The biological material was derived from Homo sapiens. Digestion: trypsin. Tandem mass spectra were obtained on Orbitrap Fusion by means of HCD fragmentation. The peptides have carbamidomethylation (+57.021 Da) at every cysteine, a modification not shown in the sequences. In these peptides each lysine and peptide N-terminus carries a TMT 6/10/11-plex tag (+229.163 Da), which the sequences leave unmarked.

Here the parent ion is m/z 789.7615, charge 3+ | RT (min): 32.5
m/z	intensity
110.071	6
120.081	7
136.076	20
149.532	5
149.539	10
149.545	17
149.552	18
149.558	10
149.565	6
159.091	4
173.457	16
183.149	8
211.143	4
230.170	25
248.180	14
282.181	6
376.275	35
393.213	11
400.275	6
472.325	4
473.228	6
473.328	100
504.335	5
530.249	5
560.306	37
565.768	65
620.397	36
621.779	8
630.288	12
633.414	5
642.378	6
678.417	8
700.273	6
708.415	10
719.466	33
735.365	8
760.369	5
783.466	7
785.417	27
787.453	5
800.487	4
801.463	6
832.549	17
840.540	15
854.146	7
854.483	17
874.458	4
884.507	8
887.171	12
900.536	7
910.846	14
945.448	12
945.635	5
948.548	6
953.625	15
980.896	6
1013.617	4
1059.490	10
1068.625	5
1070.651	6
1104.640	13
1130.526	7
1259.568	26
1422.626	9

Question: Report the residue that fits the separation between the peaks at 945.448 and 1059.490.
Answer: With a residue mass of 114.043, asparagine (N) matches the gap of 114.042.

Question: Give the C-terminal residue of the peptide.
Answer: Lysine, written K.

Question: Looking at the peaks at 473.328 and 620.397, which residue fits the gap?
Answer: The observed gap, 147.069, agrees with the residue mass of phenylalanine (F), 147.068.

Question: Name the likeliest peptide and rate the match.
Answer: VACPQCNAEYLIVFPK - 99%

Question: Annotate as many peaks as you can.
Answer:
y1	376.275
y2	473.328
y3	620.397
y4	719.466
y5	832.549
y6	945.635
b2	400.275
b3	560.306
b5	785.417
b6	945.448
b7	1059.490
b8	1130.526
b9	1259.568
b10	1422.626
int. PQCNAE	700.273
immonium F	120.081
immonium Y	136.076
whole tag	230.170